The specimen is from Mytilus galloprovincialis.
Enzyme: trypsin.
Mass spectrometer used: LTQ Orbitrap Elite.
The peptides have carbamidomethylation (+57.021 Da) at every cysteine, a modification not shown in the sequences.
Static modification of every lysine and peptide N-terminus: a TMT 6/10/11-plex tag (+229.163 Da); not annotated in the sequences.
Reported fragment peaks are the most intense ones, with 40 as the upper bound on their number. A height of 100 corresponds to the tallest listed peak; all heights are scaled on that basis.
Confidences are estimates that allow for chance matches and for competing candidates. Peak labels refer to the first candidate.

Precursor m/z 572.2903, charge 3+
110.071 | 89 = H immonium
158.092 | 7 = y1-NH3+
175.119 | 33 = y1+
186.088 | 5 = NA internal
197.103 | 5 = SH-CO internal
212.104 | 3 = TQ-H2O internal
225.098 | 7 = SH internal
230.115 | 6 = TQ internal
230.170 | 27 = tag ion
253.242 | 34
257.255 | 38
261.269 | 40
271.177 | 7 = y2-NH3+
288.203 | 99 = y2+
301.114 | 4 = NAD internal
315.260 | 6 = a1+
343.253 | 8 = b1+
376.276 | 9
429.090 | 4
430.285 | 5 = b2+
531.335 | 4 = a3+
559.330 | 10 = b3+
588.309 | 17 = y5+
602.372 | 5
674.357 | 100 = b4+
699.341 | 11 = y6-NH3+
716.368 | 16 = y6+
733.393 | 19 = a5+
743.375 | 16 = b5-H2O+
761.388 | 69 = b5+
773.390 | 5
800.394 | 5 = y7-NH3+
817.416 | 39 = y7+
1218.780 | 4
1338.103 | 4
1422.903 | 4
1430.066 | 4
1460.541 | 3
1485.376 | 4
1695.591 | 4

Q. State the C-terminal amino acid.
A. R = arginine.

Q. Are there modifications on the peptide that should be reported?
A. No modification to report.

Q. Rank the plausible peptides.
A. LSEDSHTQNADIR (near certain)

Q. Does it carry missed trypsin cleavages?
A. It has none.